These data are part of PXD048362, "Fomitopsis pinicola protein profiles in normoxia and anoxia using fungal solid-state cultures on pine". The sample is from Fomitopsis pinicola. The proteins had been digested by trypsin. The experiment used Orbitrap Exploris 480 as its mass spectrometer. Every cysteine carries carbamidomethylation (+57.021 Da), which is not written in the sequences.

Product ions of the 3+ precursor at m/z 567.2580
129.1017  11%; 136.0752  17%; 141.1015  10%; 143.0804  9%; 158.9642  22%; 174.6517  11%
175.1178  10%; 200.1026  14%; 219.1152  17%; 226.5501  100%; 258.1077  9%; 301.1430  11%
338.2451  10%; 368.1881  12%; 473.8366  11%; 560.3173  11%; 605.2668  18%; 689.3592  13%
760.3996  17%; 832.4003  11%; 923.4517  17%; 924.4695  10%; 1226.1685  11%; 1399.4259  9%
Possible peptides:
1. M[Oxidation]VSDAEQYAEADKAR (confidence 0.90)
Modified residues: oxidation on M1
Chemical formula: C69H110N20O28S
Calculated monoisotopic mass: 1698.7519 Da
Mass error: +0.2 ppm
Share of listed intensity explained: 26%
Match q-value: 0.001
Observed mass: 1698.752 Da
Order not shown by the fragments: M1-Q7, A11-A14
Matched peaks:
ion	m/z
y1	175.1178
y5	560.3173
y6	689.3592
y7	760.3996
y8	923.4517
a2	219.1152
immonium Y	136.0752